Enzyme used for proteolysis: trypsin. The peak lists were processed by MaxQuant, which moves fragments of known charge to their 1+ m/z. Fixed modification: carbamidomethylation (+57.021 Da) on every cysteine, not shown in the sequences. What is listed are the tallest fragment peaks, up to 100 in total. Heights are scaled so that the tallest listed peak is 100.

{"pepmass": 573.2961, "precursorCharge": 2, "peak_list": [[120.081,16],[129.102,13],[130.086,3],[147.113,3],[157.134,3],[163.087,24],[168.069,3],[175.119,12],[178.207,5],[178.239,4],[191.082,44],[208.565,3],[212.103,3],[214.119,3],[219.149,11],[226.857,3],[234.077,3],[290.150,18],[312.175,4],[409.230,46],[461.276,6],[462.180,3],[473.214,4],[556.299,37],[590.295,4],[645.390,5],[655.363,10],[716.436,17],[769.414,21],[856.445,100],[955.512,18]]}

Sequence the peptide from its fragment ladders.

From precursor m/z 573.2961 and charge 2+, the neutral mass comes to 1144.578 Da.

Reading the y ions from the C-terminus, with water plus a proton (19.018) as the start:
y1 175.119: +156.101 = R
y2 312.175: +137.056 = H
y3 409.230: +97.055 = P
y4 556.299: +147.069 = F
y5 655.363: +99.064 = V
y6 769.414: +114.051 = N
y7 856.445: +87.031 = S
y8 955.512: +99.067 = V
Gap between the last y ion and the whole peptide (MH+): 190.07 = F with the terminal +43.01

From a start of one proton (1.007), the b ions read from the N-terminal end:
b1 191.082: +190.075 = F with the terminal +43.01
b2 290.150: +99.068 = V
b? 590.295: +300.145 = residues left unassigned

Sequence matched: [Carbamyl]-FVSNVFPHR (theoretical mass 1144.578 Da).

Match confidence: 90%
Fragment annotation: 120.081 -> imm. F | 163.087 -> a1+ | 175.119 -> y1+ | 191.082 -> b1+ | 214.119 -> NV internal | 290.150 -> b2+ | 312.175 -> y2+ | 409.230 -> y3+ | 473.214 -> b4-H2O+ | 556.299 -> y4+ | 590.295 -> b5+ | 655.363 -> y5+ | 769.414 -> y6+ | 856.445 -> y7+ | 955.512 -> y8+